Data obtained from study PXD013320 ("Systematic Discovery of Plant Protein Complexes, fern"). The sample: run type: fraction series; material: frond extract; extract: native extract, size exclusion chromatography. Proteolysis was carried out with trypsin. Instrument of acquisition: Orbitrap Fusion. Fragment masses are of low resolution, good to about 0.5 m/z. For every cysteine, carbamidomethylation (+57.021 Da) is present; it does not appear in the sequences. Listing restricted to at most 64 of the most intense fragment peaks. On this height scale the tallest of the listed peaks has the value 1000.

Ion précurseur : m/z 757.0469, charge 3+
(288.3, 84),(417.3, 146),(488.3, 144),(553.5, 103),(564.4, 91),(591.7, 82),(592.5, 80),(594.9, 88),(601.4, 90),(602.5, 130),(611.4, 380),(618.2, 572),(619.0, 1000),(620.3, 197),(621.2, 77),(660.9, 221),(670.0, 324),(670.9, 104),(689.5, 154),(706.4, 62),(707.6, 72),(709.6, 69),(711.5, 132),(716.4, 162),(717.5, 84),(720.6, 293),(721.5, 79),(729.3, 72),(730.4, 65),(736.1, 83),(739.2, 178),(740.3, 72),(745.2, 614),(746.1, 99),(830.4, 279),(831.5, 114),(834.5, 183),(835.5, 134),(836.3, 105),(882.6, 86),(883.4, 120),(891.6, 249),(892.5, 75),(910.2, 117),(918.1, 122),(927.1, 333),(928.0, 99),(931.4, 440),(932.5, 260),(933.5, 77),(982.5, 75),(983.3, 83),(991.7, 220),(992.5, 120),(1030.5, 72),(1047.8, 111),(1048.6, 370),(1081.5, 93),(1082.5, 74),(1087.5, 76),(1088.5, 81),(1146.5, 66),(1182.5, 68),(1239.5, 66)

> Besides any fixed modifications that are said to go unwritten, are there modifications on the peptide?
None.

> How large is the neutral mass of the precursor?
Result 2268.119 Da; calc: (m/z − 1.00728) × 3.

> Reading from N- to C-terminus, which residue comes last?
Arginine, symbol R.

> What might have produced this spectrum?
AVCVVHNETATGVTNDLAELR
Probability correct: 99%
Runners-up: none in contention

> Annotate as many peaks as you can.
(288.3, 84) [y2],(417.3, 146) [y3],(488.3, 144) [y4],(553.5, 103) [unknown],(564.4, 91) [unknown],(591.7, 82) [b11++],(592.5, 80) [unknown],(594.9, 88) [y11++],(601.4, 90) [y5],(602.5, 130) [unknown],(611.4, 380) [b12-H2O++],(618.2, 572) [unknown],(619.0, 1000) [unknown],(620.3, 197) [b12++],(621.2, 77) [unknown],(660.9, 221) [b13-H2O++],(670.0, 324) [b13++],(670.9, 104) [unknown],(689.5, 154) [unknown],(706.4, 62) [unknown],(707.6, 72) [unknown],(709.6, 69) [unknown],(711.5, 132) [b14-H2O++],(716.4, 162) [y6],(717.5, 84) [y6 13C],(720.6, 293) [b14++],(721.5, 79) [unknown],(729.3, 72) [unknown],(730.4, 65) [unknown],(736.1, 83) [unknown],(739.2, 178) [unknown],(740.3, 72) [unknown],(745.2, 614) [y14++],(746.1, 99) [unknown],(830.4, 279) [y7],(831.5, 114) [y7 13C],(834.5, 183) [unknown],(835.5, 134) [unknown],(836.3, 105) [unknown],(882.6, 86) [b17-H2O++],(883.4, 120) [unknown],(891.6, 249) [b17++],(892.5, 75) [unknown],(910.2, 117) [unknown],(918.1, 122) [b18-H2O++],(927.1, 333) [b18++],(928.0, 99) [unknown],(931.4, 440) [y8],(932.5, 260) [y8 13C],(933.5, 77) [unknown],(982.5, 75) [unknown],(983.3, 83) [unknown],(991.7, 220) [b19++],(992.5, 120) [unknown],(1030.5, 72) [y9],(1047.8, 111) [unknown],(1048.6, 370) [unknown],(1081.5, 93) [b10],(1082.5, 74) [b10 13C],(1087.5, 76) [y10],(1088.5, 81) [unknown],(1146.5, 66) [unknown],(1182.5, 68) [b11],(1239.5, 66) [b12]

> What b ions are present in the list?
b10, b11, b12, b13, b14, b17, b18 and b19.

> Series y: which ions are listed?
y2, y3, y4, y5, y6, y7, y8, y9, y10, y11 and y14.